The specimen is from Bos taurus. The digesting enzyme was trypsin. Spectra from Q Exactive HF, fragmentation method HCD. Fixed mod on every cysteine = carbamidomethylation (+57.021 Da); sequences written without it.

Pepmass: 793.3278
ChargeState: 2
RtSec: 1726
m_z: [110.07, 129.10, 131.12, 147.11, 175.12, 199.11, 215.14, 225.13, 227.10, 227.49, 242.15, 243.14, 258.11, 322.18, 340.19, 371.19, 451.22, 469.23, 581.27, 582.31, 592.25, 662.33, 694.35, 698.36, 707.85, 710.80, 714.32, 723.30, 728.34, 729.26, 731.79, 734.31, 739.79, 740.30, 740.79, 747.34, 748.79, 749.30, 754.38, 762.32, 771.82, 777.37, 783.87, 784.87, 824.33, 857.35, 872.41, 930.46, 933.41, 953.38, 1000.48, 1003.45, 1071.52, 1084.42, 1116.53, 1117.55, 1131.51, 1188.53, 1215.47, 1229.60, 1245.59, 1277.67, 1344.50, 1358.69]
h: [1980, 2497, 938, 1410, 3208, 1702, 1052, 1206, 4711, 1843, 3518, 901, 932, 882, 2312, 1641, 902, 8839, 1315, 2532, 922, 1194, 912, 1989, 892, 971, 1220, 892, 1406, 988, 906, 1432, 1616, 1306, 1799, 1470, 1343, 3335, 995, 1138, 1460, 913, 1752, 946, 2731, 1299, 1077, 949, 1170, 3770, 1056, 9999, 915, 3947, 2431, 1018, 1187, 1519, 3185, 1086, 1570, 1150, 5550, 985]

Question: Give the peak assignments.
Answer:
- 175.12: y1 +R
- 592.25: y4 +CQE
- 723.30: y5 +M
- 824.33: y6 +T
- 953.38: y7 +E
- 1084.42: y8 +M
- 1215.47: y9 +M
- 1344.50: y10 +E
- 242.15: b2 +LQ
- 371.19: b3 +E
- 762.32: b6 +MME
- 225.13: b2-NH3

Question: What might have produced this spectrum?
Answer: LQEMMETMCQER
P(correct): 99%